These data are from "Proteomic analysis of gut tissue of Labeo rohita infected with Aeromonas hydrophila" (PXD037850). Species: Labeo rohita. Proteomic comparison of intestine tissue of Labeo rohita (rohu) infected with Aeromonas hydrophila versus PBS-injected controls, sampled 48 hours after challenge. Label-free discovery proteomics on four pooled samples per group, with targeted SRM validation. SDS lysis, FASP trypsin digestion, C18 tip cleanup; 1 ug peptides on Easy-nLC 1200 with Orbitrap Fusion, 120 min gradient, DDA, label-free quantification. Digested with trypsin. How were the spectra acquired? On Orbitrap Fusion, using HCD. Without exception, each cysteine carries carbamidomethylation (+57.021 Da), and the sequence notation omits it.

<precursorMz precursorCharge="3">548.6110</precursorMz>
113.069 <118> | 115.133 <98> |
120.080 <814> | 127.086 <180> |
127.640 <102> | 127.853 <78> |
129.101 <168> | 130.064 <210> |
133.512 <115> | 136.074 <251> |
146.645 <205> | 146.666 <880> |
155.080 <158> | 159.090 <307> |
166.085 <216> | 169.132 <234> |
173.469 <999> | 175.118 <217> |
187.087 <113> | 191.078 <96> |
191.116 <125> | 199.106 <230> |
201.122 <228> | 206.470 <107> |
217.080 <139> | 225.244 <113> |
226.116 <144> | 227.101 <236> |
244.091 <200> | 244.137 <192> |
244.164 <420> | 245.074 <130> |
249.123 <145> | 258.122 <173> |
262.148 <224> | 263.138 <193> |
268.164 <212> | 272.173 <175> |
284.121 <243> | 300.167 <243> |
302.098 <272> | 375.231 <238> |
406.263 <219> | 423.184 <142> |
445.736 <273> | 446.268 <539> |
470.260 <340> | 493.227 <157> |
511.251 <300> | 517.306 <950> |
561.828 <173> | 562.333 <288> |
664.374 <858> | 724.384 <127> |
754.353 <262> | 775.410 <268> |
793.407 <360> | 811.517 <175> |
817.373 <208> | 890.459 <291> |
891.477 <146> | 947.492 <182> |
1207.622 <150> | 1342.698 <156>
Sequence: QDPVAWGPEFAAISR [almost certain]
Modified residues: none
Precursor error: +0.5 ppm
Matched intensity: 50%
Bonds covered: 11 of 14
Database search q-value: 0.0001
Order taken from the database: Q1-D2, P3-A5
Ions assigned: imm(F) (120.08); GP-CO internal (127.09); GP internal (155.08); imm(W) (159.09); y1 (175.12); PE-CO internal (199.11); IS internal (201.12); PE internal (227.10); b2 (244.09); y2-H2O (244.14); AW internal (258.12); y2 (262.15); PVA internal (268.16); GPE internal (284.12); y3 (375.23); b4-NH3 (423.18); y8(2+) (445.74); y4 (446.27); b5 (511.25); y5 (517.31); y6 (664.37); b7 (754.35); y7-H2O (775.41); y7 (793.41); y8 (890.46); y9 (947.49)